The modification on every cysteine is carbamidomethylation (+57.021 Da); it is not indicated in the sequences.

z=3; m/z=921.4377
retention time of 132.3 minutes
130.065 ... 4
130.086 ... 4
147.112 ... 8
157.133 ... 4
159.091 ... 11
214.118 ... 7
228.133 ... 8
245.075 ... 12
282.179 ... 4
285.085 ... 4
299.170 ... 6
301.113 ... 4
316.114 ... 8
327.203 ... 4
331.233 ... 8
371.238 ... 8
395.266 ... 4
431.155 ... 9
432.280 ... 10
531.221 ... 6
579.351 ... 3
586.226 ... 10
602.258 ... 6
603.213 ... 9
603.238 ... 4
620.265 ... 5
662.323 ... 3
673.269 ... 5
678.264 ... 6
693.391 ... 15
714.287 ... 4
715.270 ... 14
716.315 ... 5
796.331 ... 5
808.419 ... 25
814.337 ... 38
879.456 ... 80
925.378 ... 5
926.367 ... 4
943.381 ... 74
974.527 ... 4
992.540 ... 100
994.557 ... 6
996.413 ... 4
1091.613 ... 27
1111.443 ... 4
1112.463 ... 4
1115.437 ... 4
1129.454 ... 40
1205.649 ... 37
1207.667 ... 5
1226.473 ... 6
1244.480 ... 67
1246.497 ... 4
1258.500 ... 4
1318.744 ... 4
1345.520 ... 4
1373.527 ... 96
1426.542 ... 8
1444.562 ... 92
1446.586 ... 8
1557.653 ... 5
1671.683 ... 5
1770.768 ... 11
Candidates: {"N[Deamidated]GEFHEVEWDEALNVIADNFTAIK": "high"}
PTMs: deamidation on N1
Elemental formula: C124H180N30O42
Theoretical neutral mass: 2761.2871 Da
Bond coverage: 18 of 23
Observed mass: 2761.291 Da
Stretches of unproven order: N1-H5, A22-I23
Identified fragments:
130.086: y1-NH3+
147.112: y1+
159.091: immonium W
214.118: NV internal
228.133: LN internal
245.075: DE internal
299.170: ALN internal
301.113: ADN internal
316.114: DEA internal
327.203: LNV internal
331.233: y3+
431.155: b4-H2O+
432.280: y4+
579.351: y5+
586.226: b5+
678.264: b11-H2O++
693.391: y6+
715.270: b6+
796.331: b7-H2O+
808.419: y7+
814.337: b7+
879.456: y8+
925.378: b8-H2O+
926.367: b8-NH3+
943.381: b8+
974.527: y9-H2O+
992.540: y9+
1091.613: y10+
1111.443: b9-H2O+
1129.454: b9+
1205.649: y11+
1226.473: b10-H2O+
1244.480: b10+
1318.744: y12+
1373.527: b11+
1426.542: b12-H2O+
1444.562: b12+
1557.653: b13+
1671.683: b14+
1770.768: b15+

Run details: Organism of origin: Staphylococcus aureus. Proteins were digested with trypsin. Note that the instrument was Orbitrap Fusion Lumos.